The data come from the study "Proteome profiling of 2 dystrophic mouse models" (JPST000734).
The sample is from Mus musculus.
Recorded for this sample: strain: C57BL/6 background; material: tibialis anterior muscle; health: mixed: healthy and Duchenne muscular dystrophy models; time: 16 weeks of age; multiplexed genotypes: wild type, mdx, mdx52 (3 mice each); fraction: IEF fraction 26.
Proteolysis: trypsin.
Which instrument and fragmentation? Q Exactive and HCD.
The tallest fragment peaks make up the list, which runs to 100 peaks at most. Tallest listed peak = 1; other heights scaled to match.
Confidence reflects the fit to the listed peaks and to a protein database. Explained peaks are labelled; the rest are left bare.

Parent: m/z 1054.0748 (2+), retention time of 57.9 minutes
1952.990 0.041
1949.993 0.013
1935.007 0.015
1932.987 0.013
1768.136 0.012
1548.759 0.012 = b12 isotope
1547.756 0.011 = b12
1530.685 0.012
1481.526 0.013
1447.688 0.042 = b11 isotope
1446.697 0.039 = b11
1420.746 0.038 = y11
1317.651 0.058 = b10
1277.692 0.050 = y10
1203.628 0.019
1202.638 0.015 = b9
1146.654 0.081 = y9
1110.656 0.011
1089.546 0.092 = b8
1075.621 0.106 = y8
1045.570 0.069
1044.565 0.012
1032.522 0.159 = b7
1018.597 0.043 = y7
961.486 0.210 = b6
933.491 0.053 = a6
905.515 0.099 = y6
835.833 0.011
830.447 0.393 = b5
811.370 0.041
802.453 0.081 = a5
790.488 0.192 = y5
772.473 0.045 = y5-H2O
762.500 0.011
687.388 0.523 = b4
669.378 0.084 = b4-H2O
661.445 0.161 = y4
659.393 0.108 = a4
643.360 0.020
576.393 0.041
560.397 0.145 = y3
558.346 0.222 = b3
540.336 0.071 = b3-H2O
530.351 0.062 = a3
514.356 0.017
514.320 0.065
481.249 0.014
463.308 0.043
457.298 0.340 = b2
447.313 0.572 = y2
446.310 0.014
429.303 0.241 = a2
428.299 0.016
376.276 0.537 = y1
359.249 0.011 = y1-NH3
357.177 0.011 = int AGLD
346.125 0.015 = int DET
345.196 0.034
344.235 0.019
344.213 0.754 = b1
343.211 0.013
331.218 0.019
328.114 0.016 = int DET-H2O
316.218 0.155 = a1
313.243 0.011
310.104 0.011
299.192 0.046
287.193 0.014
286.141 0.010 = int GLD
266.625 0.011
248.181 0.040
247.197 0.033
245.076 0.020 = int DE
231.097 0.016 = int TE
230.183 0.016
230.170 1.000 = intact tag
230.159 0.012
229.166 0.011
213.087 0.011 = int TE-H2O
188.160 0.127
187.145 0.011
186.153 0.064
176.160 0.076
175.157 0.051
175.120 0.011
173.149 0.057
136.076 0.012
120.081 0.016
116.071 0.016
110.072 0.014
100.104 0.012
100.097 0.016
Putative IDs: {"(tmt)-NLTEE(me)MAGLDETIAK(tmt)": "90%"}
Theoretical neutral mass: 2106.1284 Da
Error: +3.1 ppm
Intensity explained: 84%
Bonds covered: 14 of 14
Neutral mass: 2106.135 Da
Stretches of unproven order: none